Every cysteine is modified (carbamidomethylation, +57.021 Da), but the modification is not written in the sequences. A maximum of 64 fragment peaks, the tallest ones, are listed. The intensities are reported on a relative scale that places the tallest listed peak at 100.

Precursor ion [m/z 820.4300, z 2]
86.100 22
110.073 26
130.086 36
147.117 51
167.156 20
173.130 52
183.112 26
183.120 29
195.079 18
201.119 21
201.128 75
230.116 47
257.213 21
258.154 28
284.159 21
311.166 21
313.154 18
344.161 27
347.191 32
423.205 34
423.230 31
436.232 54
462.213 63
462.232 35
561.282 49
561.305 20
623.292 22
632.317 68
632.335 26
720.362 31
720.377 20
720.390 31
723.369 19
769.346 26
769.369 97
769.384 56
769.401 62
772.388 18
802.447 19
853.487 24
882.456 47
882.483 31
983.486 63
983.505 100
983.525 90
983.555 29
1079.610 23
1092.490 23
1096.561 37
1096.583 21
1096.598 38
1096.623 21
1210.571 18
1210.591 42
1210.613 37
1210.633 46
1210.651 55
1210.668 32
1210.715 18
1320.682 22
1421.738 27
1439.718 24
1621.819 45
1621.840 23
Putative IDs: {"VTTQNLTIHAVDAEK": "99%"}
Modifications: none
Precursor mass error: -7.5 ppm
Cleavages seen: 10 of 14
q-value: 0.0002
Species: Streptomyces globisporus
What each peak is: 347.191 is y3, 462.213 is y4, 561.282 is y5, 632.317 is y6, 769.384 is y7, 882.456 is y8, 983.525 is y9, 1096.598 is y10, 1210.651 is y11, 720.377 is y13(2+), 130.086 is y1-17, 1320.682 is y12-18, 1421.738 is y13-18, 183.112 is b2-18, 284.159 is b3-18, 853.487 is b8-18, 173.130 is a2, 110.073 is imm. H

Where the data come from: This one is from Streptomyces globisporus. The sample was digested using trypsin. The instrument was TripleTOF 5600.